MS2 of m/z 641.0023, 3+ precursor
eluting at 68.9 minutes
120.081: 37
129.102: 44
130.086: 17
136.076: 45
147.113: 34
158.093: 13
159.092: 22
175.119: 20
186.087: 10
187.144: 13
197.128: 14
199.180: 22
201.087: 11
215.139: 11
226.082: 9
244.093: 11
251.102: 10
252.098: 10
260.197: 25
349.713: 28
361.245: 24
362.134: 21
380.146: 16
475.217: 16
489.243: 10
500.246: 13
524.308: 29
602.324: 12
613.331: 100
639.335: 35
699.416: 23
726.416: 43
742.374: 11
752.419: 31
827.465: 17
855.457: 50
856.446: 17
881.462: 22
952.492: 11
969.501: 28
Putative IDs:
* LLRDDLENAEIDYTLK [99%]
Calculated mass: 1919.9840 Da; Precursor mass error: +0.5 ppm; Share of listed intensity explained: 77%; Cleavages seen: 11 of 15; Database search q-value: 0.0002; Neutral mass: 1919.985 Da; Order taken from the database: L1-D5
Peaks accounted for:
ion	m/z
b5	613.331
b7	855.457
imm Y	136.076
y1-H2O	129.102
b6	726.416
y5	639.335
y1	147.113
y6	752.419
y4	524.308
b8	969.501
y2	260.197
y3	361.245
a2	199.180
y7	881.462
internal DYT-H2O	362.134
a7	827.465
y1-NH3	130.086
internal DYT	380.146
internal TL-H2O	197.128
internal LRDD	500.246
internal TL-CO	187.144
internal NA-CO	158.093
internal TL	215.139
y8	952.492
internal AE	201.087
internal EN	244.093
internal NA	186.087
internal EN-H2O	226.082

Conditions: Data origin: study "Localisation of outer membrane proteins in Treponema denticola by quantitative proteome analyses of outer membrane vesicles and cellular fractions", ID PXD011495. Sample: Treponema denticola ATCC 35405. Conditions of this sample: strain: ATCC 35405. Digest: trypsin. The mass spectrometer used for acquisition was Q Exactive.